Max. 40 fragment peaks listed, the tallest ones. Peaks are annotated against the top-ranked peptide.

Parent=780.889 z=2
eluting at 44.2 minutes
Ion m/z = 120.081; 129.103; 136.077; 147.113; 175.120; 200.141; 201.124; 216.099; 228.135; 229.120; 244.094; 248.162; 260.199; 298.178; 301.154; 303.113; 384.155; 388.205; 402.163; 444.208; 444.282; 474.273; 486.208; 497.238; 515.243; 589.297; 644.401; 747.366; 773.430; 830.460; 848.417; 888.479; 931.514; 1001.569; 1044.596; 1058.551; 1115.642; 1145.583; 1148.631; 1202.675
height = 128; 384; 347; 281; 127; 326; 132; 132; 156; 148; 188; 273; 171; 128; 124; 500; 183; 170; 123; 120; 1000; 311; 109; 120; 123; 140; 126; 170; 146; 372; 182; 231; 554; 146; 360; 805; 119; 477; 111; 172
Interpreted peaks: 175.12 is y1+ +R, 474.27 is y4+ +GEI, 589.30 is y5+ +N[Deamidated], 747.37 is y7+ +GT, 848.42 is y8+ +T, 1058.55 is y10+ +PL, 1145.58 is y11+ +S, 303.11 is b3+ +MGN, 486.21 is b5-NH3+, 298.18 is internal-ISP
First choice: MGNISPLTGTN[Deamidated]GEIR
Match confidence: fairly high, 85%
Also possible: MGNLSPLTGTN[Deamidated]GEIR [very low, 15%]
Leucine and isoleucine cannot be told apart here.
Theoretical neutral mass: 1559.7614 Da
Matched intensity: 30%
Cleavages seen: 8 of 14
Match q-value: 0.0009
Observed mass: 1559.763 Da
Order not fixed by the main ion series: M1-N3, P6-L7, G9-T10, G12-I14

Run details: Cleaved with trypsin. Frag. method: HCD.